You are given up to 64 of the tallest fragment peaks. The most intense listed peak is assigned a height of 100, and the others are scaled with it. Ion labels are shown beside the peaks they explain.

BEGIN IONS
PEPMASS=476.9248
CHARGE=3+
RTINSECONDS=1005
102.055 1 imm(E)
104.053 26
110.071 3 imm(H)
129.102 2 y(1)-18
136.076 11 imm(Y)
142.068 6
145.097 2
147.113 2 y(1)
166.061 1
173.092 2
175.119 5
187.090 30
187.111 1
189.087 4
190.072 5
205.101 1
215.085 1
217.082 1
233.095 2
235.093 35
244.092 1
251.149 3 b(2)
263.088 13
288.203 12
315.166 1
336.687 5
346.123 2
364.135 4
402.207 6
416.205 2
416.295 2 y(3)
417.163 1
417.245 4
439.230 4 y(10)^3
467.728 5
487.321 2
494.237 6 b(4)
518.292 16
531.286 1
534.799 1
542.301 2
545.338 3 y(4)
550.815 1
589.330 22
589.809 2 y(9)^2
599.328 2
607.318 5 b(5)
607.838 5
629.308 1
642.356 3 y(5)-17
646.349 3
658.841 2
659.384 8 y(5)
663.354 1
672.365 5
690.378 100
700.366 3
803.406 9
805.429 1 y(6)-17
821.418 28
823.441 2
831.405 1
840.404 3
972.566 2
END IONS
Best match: IHENIYNELRK (90%)
Monoisotopic mass: 1427.7521 Da
Error: +0.3 ppm
Intensity explained: 12%
From protein: Uncharacterized protein (Amuc_2155, B2UPT5)
Probable co-eluting peptide: MMTATEIR [z=2] - 175.119 y(1), 263.088 b(2), 288.203 y(2), 364.135 b(3), 417.245 y(3), 518.292 y(4), 589.330 y(5), 690.378 y(6), 821.418 y(7)

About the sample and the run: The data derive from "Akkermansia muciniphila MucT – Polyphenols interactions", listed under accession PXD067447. The sample under study is from Akkermansia muciniphila ATCC BAA-835. Sample conditions: strain: MucT (ATCC BAA-835); material: cells; medium: basal medium; treatment: vehicle control; time: 12 h. The sample was digested using trypsin. The peptide ions were fragmented by HCD; the mass spectrometer was Orbitrap Exploris 480.